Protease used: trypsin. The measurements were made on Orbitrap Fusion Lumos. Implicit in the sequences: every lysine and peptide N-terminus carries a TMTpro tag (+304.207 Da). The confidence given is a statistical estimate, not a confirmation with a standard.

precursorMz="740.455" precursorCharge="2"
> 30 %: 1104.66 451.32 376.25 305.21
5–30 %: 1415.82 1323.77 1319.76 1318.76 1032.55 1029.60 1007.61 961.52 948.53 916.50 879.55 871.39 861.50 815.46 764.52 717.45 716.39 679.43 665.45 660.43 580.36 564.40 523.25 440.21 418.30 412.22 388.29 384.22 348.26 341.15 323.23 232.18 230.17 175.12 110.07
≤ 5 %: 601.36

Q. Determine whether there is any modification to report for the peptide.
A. No, nothing to report.

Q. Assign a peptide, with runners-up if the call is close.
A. APQDVTLK, confident

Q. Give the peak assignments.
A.
intact tag	305.21
internal-PQD	341.15
a1	348.26
b1	376.25
internal-PQDV	440.21
y1	451.32
y2	564.40
b3	601.36
y3	665.45
b4	716.39
y4	764.52
b5	815.46
y5	879.55
b6	916.50
y6	1007.61
y7	1104.66

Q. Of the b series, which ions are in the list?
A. b1, b3, b4, b5 and b6.

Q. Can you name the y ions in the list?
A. y1, y2, y3, y4, y5, y6 and y7.